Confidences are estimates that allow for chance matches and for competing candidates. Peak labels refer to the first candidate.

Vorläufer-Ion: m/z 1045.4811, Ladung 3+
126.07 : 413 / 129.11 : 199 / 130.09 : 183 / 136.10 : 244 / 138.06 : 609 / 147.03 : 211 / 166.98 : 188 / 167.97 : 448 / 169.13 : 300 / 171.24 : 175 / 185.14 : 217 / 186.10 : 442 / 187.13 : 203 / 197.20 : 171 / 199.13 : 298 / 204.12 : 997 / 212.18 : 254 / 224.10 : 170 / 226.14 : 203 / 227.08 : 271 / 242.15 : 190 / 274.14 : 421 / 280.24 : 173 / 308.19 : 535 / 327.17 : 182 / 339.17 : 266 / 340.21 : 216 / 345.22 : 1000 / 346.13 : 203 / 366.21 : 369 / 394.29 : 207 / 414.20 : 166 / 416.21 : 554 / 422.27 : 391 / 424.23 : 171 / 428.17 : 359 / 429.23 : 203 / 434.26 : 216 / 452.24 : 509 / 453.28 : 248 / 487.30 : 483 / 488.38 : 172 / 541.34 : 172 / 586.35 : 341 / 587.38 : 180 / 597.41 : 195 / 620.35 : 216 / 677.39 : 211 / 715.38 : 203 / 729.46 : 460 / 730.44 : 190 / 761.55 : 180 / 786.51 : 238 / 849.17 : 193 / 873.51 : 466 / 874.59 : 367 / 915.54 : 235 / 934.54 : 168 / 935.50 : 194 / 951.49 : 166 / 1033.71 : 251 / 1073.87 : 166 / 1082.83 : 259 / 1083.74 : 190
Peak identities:
- y1, 147.03
- y3, 345.22
- y4, 416.21
- y5, 487.30
- y6, 586.35
- y7, 715.38
- y8, 786.51
- y9, 915.54
- b3, 242.15
- b4, 339.17
- b5, 452.24
- b7, 620.35
- b8, 677.39
- b10, 873.51
- y1-H2O, 129.11
- y3-H2O, 327.17
- b3-H2O, 224.10
- b5-H2O, 434.26
- b18-H3PO4++, 849.17
- a5, 424.23
- y19++ or y20-H3PO4++, 1082.83
- y5 iso1, 488.38
Interpretation: GSPPLPAGPVPSQDITLS[Phospho]S[Phospho]EEEAEVAAPTK (very low, 35%); GSPPLPAGPVPS[Phospho]QDITLS[Phospho]SEEEAEVAAPTK (very low, 15%); GSPPLPAGPVPS[Phospho]QDITLSS[Phospho]EEEAEVAAPTK (very low, 15%); GSPPLPAGPVPSQDIT[Phospho]LSS[Phospho]EEEAEVAAPTK (very low, 15%)
The site of the modification is ambiguous.
Observed mass: 3133.421 Da

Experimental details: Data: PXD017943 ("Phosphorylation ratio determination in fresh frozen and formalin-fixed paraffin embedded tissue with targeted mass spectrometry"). The biological material was derived from Homo sapiens. Experimental condition: material: fresh frozen brain tissue; clinical group: normal brain. The spectra were recorded on Orbitrap Fusion Lumos. Fragments were measured at unit resolution, so match them within 0.5 m/z.